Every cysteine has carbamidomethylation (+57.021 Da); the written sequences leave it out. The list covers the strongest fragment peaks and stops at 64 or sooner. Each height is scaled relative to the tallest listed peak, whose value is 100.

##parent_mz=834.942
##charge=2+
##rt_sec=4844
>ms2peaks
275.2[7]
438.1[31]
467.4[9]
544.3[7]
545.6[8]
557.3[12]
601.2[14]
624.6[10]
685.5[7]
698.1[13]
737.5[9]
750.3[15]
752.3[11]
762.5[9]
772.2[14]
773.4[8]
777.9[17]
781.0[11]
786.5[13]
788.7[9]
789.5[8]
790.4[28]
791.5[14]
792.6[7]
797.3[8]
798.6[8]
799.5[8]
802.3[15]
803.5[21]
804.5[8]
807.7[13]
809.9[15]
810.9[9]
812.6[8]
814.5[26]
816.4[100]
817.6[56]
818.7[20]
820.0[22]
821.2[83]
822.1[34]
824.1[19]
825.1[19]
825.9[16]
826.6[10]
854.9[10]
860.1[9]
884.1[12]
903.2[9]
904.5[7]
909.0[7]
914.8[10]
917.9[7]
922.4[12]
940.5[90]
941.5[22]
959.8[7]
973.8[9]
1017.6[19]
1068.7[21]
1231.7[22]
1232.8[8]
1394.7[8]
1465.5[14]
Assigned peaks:
- 940.5: y9
- 438.1: b3
- 941.5: y9 iso1
- 1231.7: y11
- 1068.7: y10
- 777.9: y13++
- 601.2: b4
- 698.1: y12++
- 1394.7: y12
- 1232.8: y11 iso1
- 544.3: y5
- 275.2: b2
ID: NCYYKPSVLNLIGK
P(correct): 0.99
Molecular formula: C76H121N19O21S
Monoisotopic mass: 1667.8705 Da
Share of listed intensity explained: 23%
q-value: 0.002
From protein: Tricalbin-2 (TCB2, P48231)
Location: 941-954
Protein's organism: Saccharomyces cerevisiae
Measured neutral mass: 1667.869 Da
Residues the ladder does not order: P6-L9, N10-K14

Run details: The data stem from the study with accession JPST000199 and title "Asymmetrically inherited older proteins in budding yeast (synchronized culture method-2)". The sample is from Saccharomyces cerevisiae. Proteolytic enzyme: trypsin. For these measurements the instrument was LTQ Orbitrap. MS2 resolution: low (0.5 m/z tolerance).